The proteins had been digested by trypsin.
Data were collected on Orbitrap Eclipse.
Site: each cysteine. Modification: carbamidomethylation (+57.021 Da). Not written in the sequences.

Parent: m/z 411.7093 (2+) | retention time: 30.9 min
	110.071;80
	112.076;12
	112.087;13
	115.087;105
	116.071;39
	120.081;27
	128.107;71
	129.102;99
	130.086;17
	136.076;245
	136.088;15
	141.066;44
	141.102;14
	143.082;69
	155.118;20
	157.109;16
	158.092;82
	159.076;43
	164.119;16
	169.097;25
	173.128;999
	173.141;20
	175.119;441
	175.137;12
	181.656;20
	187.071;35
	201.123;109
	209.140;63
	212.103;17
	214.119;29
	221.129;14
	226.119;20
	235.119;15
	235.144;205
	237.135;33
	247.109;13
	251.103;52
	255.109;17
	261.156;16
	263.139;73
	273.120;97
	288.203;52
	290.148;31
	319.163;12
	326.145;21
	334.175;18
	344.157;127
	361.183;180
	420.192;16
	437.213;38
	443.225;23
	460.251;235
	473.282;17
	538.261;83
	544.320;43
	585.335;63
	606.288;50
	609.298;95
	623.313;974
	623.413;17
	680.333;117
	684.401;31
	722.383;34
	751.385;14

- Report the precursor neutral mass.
  Mass (neutral) 821.404 Da, computed as (m/z − 1.00728) × 2.

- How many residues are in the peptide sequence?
  8 residues long.

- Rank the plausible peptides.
  AAAATFDR, confident, 99%

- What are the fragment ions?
  - y1, 175.119
- y6, 680.333
- a2, 115.087
- y2-NH3, 273.120
- y5, 609.298
- y4, 538.261
- y1-NH3, 158.092
- b2, 143.082
- y3, 437.213
- y2, 290.148
- b3, 214.119
- imm F, 120.081
- y1-H2O, 157.109
- y3-NH3, 420.192
- imm R-NH3, 112.087
Probable co-eluting peptide: TVYVADR, charge 2, m/z 412.22; its peaks: b2 201.123, y3 361.183, y4 460.251, y5 623.313, y6 722.383